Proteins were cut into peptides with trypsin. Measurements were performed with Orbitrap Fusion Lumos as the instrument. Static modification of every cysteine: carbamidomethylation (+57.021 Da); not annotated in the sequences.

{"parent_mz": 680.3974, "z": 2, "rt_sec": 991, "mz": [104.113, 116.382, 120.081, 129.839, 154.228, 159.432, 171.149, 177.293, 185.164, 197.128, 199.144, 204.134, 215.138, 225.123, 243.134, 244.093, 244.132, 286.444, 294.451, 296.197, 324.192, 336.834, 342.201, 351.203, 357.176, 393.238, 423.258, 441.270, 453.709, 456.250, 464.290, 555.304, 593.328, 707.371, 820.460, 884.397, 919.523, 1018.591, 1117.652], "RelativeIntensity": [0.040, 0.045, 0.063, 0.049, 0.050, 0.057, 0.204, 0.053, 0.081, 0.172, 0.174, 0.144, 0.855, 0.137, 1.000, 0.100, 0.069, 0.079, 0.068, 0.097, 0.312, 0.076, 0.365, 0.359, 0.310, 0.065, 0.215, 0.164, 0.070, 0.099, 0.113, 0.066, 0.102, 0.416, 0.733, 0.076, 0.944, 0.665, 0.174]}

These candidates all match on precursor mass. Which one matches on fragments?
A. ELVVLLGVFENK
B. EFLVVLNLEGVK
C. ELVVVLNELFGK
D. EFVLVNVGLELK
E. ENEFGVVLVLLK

Select C (ELVVVLNELFGK).

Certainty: 0.99
Interpreted peaks: 243.134 -> b2 | 919.523 -> y8 | 215.138 -> a2 | 820.460 -> y7 | 1018.591 -> y9 | 707.371 -> y6 | 342.201 -> b3 | 351.203 -> y3 | 324.192 -> b3-H2O | 357.176 -> internal LNE | 423.258 -> b4-H2O | 171.149 -> internal VV-CO | 199.144 -> internal VV | 1117.652 -> y10 | 441.270 -> b4 | 204.134 -> y2 | 225.123 -> b2-H2O | 464.290 -> y4 | 593.328 -> y5 | 244.093 -> internal NE | 120.081 -> imm. F